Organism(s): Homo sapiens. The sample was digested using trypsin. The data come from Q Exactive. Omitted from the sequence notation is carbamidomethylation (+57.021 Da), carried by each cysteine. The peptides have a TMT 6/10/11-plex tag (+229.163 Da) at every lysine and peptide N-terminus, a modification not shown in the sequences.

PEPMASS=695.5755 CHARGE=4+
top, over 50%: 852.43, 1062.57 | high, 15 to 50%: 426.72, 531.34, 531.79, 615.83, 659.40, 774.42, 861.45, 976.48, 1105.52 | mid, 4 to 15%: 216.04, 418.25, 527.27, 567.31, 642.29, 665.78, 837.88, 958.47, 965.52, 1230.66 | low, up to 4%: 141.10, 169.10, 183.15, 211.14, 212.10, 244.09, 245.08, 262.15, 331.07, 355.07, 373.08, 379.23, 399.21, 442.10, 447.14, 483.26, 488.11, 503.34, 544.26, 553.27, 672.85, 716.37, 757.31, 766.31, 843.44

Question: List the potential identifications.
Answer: STLQDSDEY[Phospho]SNPAPLPLDQHSR [98%]

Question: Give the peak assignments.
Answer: int. PA-28 (141.10); int. PA (169.10); int. PL-28 (183.15); int. PL (211.14); int. NP (212.10); imm. Y(ph) (216.04); int. QD (244.09); int. DE (245.08); y2 (262.15); int. Y[Phospho]S (331.07); int. EY[Phospho]-18 (355.07); int. EY[Phospho] (373.08); int. PAPL (379.23); y3 (399.21); b2 (418.25); y7^2+ (426.72); int. DSDE (447.14); y8^2+ (483.26); int. DEY[Phospho] (488.11); a3 (503.34); y4 (527.27); b3 (531.34); y9^2+ (531.79); y10^2+ (567.31); y11^2+ (615.83); y5 (642.29); b4 (659.40); y12^2+ (672.85); y13^2+ (716.37); b5 (774.42); y14^2+ (837.88); b6-18 (843.44); y7 (852.43); b6 (861.45); b7-18 (958.47); y8 (965.52); b7 (976.48); y9 (1062.57); b8 (1105.52); y11 (1230.66)